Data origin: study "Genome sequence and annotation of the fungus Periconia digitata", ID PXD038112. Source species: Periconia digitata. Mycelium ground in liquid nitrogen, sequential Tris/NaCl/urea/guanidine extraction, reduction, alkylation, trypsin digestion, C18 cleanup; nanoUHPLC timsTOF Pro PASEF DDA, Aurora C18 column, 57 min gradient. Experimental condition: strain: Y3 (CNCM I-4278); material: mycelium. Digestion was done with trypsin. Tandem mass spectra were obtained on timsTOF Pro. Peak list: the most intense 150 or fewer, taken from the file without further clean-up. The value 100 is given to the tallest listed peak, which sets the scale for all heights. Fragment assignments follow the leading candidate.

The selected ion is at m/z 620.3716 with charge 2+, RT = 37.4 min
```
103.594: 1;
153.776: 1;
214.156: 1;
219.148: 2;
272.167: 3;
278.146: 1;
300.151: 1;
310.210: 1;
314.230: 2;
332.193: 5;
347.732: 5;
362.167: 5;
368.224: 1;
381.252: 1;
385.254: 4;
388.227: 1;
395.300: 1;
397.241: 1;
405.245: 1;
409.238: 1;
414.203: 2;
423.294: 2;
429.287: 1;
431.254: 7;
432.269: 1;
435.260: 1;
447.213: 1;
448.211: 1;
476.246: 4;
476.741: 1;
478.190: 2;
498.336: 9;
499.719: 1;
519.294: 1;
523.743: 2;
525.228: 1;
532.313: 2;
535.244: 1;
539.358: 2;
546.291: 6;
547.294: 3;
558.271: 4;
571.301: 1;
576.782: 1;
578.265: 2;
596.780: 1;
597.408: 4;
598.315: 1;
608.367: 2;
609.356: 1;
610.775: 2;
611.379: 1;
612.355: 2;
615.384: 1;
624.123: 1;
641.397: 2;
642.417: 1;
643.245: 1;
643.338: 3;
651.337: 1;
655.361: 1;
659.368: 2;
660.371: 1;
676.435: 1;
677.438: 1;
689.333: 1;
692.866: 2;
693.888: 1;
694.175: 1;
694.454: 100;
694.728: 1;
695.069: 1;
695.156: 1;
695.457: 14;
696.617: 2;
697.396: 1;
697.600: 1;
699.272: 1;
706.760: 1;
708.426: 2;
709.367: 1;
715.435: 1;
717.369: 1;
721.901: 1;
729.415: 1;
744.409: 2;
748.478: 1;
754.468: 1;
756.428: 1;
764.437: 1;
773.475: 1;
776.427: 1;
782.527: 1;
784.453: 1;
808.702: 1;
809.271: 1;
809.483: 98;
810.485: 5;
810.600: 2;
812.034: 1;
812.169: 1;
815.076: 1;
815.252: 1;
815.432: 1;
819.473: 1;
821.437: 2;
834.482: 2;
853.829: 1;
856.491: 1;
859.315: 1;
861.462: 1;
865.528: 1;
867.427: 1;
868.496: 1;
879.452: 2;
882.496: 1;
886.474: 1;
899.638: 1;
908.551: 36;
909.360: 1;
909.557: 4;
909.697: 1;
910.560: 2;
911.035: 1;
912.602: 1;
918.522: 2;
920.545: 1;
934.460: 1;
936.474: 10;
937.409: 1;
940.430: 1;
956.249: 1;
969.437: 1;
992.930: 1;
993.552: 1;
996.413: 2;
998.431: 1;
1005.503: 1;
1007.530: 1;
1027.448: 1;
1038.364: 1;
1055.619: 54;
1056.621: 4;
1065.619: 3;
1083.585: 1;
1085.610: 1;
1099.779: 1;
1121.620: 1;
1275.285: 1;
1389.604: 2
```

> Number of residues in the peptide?
It contains 11 residues.

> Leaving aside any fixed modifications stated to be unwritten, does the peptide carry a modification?
No, there is none to report.

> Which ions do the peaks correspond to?
y2 +PR 272.167
y3 +L 385.254
y4 +L 498.336
y5 +V 597.408
y6 +P 694.454
y6++ 347.732
y7 +D 809.483
y7++ 405.245
y8 +V 908.551
y9 +F 1055.619
b3 +AIF 332.193
b4 +V 431.254
b5 +D 546.291
b6 +P 643.338
b10 1065.619
y3-NH3 368.224
prec-H2O++ 611.379
int(PVL) 310.210
int(FVD) 362.167
int(PVLL) 423.294
b5 13C 547.294
y7 13C 810.485
y8 13C 909.557
y8 13C2 910.560
y9 13C 1056.621

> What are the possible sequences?
AIFVDPVLLPR (almost certain)

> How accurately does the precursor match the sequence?
The expected m/z is 620.3766, making the error -8.1 ppm.

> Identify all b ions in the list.
b3, b4, b5, b6 and b10.

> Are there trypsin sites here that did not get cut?
No, none.